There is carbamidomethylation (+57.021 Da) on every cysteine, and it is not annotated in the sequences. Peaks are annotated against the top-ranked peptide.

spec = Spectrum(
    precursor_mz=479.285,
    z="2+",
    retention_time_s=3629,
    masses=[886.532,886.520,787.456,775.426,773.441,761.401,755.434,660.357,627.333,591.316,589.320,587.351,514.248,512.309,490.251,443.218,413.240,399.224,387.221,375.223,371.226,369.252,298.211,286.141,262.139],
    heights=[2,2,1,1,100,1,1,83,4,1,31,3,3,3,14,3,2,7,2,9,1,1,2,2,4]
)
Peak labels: y2 +DK (262.14), y3 +I (375.22), y4 +D (490.25), y5 +V (589.32), y6 +A (660.36), y7 +L (773.44), y7++ (387.22), y8 +L (886.52), b3 +ALL (298.21), b4 +A (369.25), y7-H2O (755.43), int. AVD (286.14), int. LAVD (399.22)
Rank 1: ALLAVDIDK
Reliability: firm
Elemental formula: C43H76N10O14
Calculated mass: 956.5542 Da
Share of listed intensity explained: 91%
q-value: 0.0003
Residues the ladder does not order: D8-K9

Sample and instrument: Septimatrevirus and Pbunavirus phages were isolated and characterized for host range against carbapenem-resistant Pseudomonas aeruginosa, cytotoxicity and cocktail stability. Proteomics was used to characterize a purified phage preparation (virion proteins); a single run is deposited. Proteins extracted in SDT buffer at 95°C, FASP digestion with trypsin, peptides extracted with formic acid/acetonitrile into PEG-preloaded vials; nanoLC (RSLC, 2-column, 108 min) DDA on timsTOF HT. The protease used was trypsin. For these measurements the instrument was timsTOF HT.